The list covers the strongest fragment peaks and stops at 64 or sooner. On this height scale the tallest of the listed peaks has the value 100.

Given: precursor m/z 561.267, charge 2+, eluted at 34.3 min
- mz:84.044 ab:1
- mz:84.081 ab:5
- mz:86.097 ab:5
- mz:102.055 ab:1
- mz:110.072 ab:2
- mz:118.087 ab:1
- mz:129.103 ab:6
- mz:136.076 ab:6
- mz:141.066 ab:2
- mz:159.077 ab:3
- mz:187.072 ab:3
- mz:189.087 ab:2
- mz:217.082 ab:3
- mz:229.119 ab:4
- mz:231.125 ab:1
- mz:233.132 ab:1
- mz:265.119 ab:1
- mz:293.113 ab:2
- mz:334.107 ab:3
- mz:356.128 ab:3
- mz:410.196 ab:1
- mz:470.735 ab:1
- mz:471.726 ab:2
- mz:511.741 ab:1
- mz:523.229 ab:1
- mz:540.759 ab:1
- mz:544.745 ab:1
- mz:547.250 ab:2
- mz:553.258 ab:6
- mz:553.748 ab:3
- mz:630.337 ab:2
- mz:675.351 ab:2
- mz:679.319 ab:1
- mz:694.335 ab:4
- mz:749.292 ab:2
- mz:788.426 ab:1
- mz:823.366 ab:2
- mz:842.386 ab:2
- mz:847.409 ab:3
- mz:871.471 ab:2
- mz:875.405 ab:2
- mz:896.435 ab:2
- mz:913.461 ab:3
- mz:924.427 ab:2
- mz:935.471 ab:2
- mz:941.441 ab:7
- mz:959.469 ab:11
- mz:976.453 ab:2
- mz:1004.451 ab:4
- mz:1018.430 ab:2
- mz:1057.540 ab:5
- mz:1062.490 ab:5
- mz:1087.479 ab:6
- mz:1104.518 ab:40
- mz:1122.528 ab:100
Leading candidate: GEM[Oxidation]IKHYEV [near certain]
Modified residues: oxidation on M3
Elemental formula: C49H76N12O16S
Theoretical neutral mass: 1120.5223 Da
Matched intensity: 21%
Source protein: Hemicentin-1 (HMCN1, Q96RW7)
Precursor neutral mass: 1120.519 Da
Residues whose order the peaks leave open: G1-E2
Peak assignments: 118.087 -> y1, 410.196 -> y3, 547.250 -> y4, 675.351 -> y5, 788.426 -> y6, 935.471 -> y7, 187.072 -> b2, 334.107 -> b3, 875.405 -> b7, 1004.451 -> b8, 229.119 -> y2-H2O, 265.119 -> y4-H2O(2+), 871.471 -> y7-CH4SO, 694.335 -> b6-H2O, 159.077 -> a2, 847.409 -> a7, 976.453 -> a8, 84.044 -> Imm-E-H2O, 84.081 -> Imm-K-NH3, 86.097 -> Imm-L/I, 102.055 -> Imm-E, 110.072 -> Imm-H, 136.076 -> Imm-Y

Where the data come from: The sample under study is from Homo sapiens. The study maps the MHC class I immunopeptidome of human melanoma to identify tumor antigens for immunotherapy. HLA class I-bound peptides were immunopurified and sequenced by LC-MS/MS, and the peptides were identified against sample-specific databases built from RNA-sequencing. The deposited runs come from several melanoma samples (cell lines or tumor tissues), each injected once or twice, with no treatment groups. The sample: extract: MHC class I immunoprecipitated peptides. Digestion: none; peptides measured without protease treatment. Which instrument? orbitrap.